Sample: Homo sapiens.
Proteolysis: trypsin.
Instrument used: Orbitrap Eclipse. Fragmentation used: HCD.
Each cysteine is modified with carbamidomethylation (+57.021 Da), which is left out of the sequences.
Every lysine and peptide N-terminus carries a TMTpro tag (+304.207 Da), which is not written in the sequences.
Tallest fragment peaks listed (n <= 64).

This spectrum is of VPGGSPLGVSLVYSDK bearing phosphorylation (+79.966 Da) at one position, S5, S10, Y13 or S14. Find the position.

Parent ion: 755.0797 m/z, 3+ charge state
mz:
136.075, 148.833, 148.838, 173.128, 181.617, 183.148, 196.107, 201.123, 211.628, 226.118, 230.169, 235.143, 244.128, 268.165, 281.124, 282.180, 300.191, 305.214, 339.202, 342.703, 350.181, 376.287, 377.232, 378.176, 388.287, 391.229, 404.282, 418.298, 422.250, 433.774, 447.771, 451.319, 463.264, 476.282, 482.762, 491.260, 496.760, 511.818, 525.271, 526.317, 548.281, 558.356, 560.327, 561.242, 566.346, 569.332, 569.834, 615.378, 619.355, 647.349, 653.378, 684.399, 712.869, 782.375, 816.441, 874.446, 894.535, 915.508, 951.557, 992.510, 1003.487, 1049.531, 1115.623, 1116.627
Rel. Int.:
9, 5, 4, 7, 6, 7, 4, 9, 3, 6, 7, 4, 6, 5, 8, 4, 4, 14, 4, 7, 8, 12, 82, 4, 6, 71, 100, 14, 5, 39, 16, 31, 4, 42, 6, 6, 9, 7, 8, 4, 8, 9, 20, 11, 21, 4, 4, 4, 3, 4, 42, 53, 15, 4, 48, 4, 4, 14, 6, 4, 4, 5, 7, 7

The modification is placed on S5, which gives VPGGS(ph)PLGVSLVYSDK. Ion evidence (b(7) at 992.510, b(8) at 1049.531 and y(7) at 1115.623) fits S5, not S10. The ion evidence from y(4) at 816.441, y(5) at 915.508 and y(7) at 1115.623 matches a modified S5 and not a modification on Y13. It is S5, and not S14, that fits y(3) at 653.378, y(4) at 816.441 and y(5) at 915.508.

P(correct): 99%
Assignments: 136.075 imm Y; 173.128 int(SL-CO); 201.123 int(SL); 226.118 int(GVS-H2O); 244.128 int(GVS); 268.165 int(PLG); 282.180 int(VSL-H2O); 300.191 int(VSL); 305.214 cleaved tag; 376.287 a(1); 404.282 b(1); 451.319 y(1); 558.356 b(3); 566.346 y(2); 615.378 b(4); 653.378 y(3); 684.399 b(5)-H3PO4; 782.375 b(5); 816.441 y(4); 894.535 b(7)-H3PO4; 915.508 y(5); 951.557 b(8)-H3PO4; 992.510 b(7); 1049.531 b(8); 1115.623 y(7); 1116.627 y(7) isotope